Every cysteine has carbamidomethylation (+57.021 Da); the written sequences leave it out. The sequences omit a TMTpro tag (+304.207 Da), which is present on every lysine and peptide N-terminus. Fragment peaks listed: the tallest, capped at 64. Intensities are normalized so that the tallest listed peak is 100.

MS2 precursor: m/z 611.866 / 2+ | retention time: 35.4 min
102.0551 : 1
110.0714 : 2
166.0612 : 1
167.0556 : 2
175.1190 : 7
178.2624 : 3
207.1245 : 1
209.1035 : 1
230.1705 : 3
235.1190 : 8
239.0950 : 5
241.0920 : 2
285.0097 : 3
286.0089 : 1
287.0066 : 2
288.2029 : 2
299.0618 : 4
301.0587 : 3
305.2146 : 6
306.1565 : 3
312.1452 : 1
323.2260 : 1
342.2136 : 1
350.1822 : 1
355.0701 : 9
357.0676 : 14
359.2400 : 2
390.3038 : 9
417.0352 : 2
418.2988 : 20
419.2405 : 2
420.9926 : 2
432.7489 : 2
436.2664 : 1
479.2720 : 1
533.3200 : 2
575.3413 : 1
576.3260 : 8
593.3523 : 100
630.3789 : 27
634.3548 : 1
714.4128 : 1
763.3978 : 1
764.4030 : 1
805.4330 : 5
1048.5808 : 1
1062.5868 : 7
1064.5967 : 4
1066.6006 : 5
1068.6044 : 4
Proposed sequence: IPDPHALR
Assignment confidence: 99%
Elemental formula: C49[13C]7H92N14[15N]2O14
Matched intensity: 69%
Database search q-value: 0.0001
Species: Mus musculus
Residues whose order the peaks leave open: P2-D3, P4-H5
Fragment ions:
102.0551 : 1 "?"
110.0714 : 2 "imm. H"
166.0612 : 1 "?"
167.0556 : 2 "?"
175.1190 : 7 "y1"
178.2624 : 3 "?"
207.1245 : 1 "internal PH-CO"
209.1035 : 1 "internal HA"
230.1705 : 3 "?"
235.1190 : 8 "internal PH"
239.0950 : 5 "?"
241.0920 : 2 "?"
285.0097 : 3 "?"
286.0089 : 1 "?"
287.0066 : 2 "?"
288.2029 : 2 "y2"
299.0618 : 4 "?"
301.0587 : 3 "?"
305.2146 : 6 "whole tag"
306.1565 : 3 "internal PHA"
312.1452 : 1 "?"
323.2260 : 1 "?"
342.2136 : 1 "y3-NH3"
350.1822 : 1 "?"
355.0701 : 9 "?"
357.0676 : 14 "?"
359.2400 : 2 "y3"
390.3038 : 9 "a1"
417.0352 : 2 "?"
418.2988 : 20 "b1"
419.2405 : 2 "internal PHAL"
420.9926 : 2 "?"
432.7489 : 2 "b5++"
436.2664 : 1 "?"
479.2720 : 1 "y4-NH3"
533.3200 : 2 "?"
575.3413 : 1 "?"
576.3260 : 8 "y5-NH3"
593.3523 : 100 "y5"
630.3789 : 27 "b3"
634.3548 : 1 "?"
714.4128 : 1 "?"
763.3978 : 1 "?"
764.4030 : 1 "?"
805.4330 : 5 "y7"
1048.5808 : 1 "?"
1062.5868 : 7 "?"
1064.5967 : 4 "?"
1066.6006 : 5 "?"
1068.6044 : 4 "?"

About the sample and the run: Sampled organism(s): Mus musculus. The sample: material: heart. The proteins had been digested by trypsin. Instrument used: Orbitrap Fusion Lumos. Fragmentation used: HCD.